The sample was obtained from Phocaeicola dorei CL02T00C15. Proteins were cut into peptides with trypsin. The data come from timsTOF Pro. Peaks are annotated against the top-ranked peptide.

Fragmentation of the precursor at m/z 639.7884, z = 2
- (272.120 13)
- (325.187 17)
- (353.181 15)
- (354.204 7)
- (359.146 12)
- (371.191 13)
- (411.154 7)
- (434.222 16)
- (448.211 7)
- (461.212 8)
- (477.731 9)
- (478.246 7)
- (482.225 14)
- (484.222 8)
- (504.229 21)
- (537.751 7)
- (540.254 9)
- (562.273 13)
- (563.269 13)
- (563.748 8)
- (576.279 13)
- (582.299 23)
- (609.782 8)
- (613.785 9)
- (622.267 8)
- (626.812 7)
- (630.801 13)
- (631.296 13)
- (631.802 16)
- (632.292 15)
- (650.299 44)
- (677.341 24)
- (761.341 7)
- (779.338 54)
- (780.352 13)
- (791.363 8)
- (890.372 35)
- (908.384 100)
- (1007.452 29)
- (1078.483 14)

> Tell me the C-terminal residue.
Lysine, symbol K.

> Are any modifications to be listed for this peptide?
No, none to report.

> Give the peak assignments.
{"y4": 434.222, "y5 +E": 563.269, "y6 +S": 650.299, "y7 +E": 779.338, "y8 +E": 908.384, "y9 +V": 1007.452, "y9++": 504.229, "y10 +A": 1078.483, "b3 +EAA": 272.120, "b4 +V": 371.191, "y6-H2O": 632.292, "y8-H2O": 890.372, "b4-H2O": 353.181, "b5-H2O": 482.225}

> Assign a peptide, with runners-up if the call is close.
EAAVEESEEGTK
Chance of being right: 99%

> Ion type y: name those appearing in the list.
y4, y5, y6, y7, y8, y9 and y10.

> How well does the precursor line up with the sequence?
theoretical_mz=639.7884; error=0.0 ppm.

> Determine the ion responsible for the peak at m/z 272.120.
The peak at m/z 272.120 is the ion b3, which here means the first 3 residues (EAA), charge 1+.